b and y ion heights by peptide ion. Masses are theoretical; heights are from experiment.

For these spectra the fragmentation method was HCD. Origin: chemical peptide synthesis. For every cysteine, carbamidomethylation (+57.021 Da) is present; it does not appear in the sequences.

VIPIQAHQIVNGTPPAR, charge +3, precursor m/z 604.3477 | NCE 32
799.942|1.00 y15^2
440.262|0.85 y4
712.374|0.56 y7
213.160|0.32 b2
811.442|0.30 y8
598.331|0.28 y6
924.526|0.22 y9
220.634|0.16 y4^2
887.510|0.15 b8
1052.585|0.15 y10
595.325|0.13 y11^2
694.873|0.13 y13^2
175.119|0.12 y1
751.415|0.11 y14^2
1189.644|0.10 y11
444.259|0.09 b8^2
343.209|0.08 y3
541.309|0.07 y5
1260.681|0.07 y12
630.844|0.04 y12^2

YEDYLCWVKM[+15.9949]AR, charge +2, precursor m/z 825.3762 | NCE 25
679.323|1.00 y10^2
621.810|0.90 y9^2
966.465|0.90 y7
806.434|0.55 y6
408.140|0.50 b3
521.286|0.45 y4
1079.549|0.40 y8
620.355|0.35 y5
293.113|0.25 b2
393.191|0.25 y3
571.203|0.25 b4
684.288|0.25 b5
743.844|0.25 y11^2
540.278|0.20 y8^2
1357.639|0.20 y10
175.119|0.15 y1
483.736|0.15 y7^2
246.156|0.10 y2
844.318|0.10 b6
1030.397|0.10 b7
1129.466|0.10 b8
1242.612|0.10 y9

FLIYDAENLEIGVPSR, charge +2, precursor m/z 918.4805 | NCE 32
359.204|1.00 y3
261.160|0.98 b2
1462.717|0.60 y13
515.294|0.49 y5
1299.654|0.42 y12
1184.627|0.35 y11
984.547|0.31 y9
628.378|0.28 y6
1113.590|0.27 y10
757.420|0.26 y7
175.119|0.25 y1
870.504|0.14 y8
1575.801|0.13 y14
374.244|0.12 b3
458.272|0.06 y4
1079.541|0.04 b9

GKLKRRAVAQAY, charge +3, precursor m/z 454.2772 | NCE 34
588.354|1.00 y10^2
531.812|0.37 y9^2
186.124|0.16 b2
467.764|0.07 y8^2
299.208|0.05 b3
778.421|0.05 y7
292.206|0.01 b5^2

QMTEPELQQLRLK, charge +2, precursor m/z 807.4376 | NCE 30
1124.679|1.00 y9
562.843|0.37 y9^2
1354.769|0.29 y11
260.106|0.16 b2
1253.721|0.15 y10
785.499|0.14 y6
657.441|0.13 y5
677.888|0.11 y11^2
898.583|0.11 y7
743.408|0.09 y12^2
361.154|0.08 b3
416.298|0.07 y3
734.385|0.07 b12^2
490.197|0.05 b4
1027.626|0.05 y8
147.113|0.04 y1
529.382|0.04 y4
627.364|0.02 y10^2

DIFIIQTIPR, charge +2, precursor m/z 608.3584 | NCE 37
727.446|1.00 y6
229.118|0.61 b2
614.362|0.57 y5
376.187|0.54 b3
840.530|0.41 y7
272.172|0.38 y2
987.599|0.34 y8
486.303|0.33 y4
385.256|0.11 y3
175.119|0.09 y1
489.271|0.09 b4
364.227|0.02 y6^2

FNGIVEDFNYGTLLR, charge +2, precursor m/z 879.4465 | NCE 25
1326.669|1.00 y11
1227.600|0.77 y10
319.140|0.58 b3
1098.558|0.47 y9
432.224|0.32 b4
262.119|0.25 b2
983.531|0.25 y8
559.356|0.24 y5
836.462|0.22 y7
722.420|0.17 y6
1496.774|0.16 y13
175.119|0.11 y1
401.287|0.09 y3
288.203|0.08 y2
531.293|0.08 b5
1439.753|0.07 y12
502.335|0.06 y4
775.362|0.06 b7
663.838|0.04 y11^2
660.335|0.03 b6
748.891|0.03 y13^2
922.430|0.03 b8
1036.473|0.03 b9
720.380|0.02 y12^2
805.912|0.02 y14^2

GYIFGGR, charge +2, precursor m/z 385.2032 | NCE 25
436.230|1.00 y4
549.314|0.62 y5
289.162|0.33 y3
221.092|0.27 b2
275.161|0.09 y5^2
334.176|0.08 b3
175.119|0.04 y1

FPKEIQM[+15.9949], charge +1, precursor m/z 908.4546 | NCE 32
615.350|1.00 b5
294.112|0.98 y2
502.266|0.93 b4
743.409|0.76 b6
407.196|0.49 y3
166.053|0.30 y1

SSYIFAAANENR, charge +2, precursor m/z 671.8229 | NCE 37
892.427|1.00 y8
745.359|0.59 y7
674.322|0.40 y6
603.284|0.22 y5
1005.511|0.22 y9
338.135|0.21 b3
289.162|0.20 y2
175.119|0.12 y1
532.247|0.11 y4
175.071|0.04 b2
451.219|0.04 b4
1168.575|0.04 y10
418.204|0.03 y3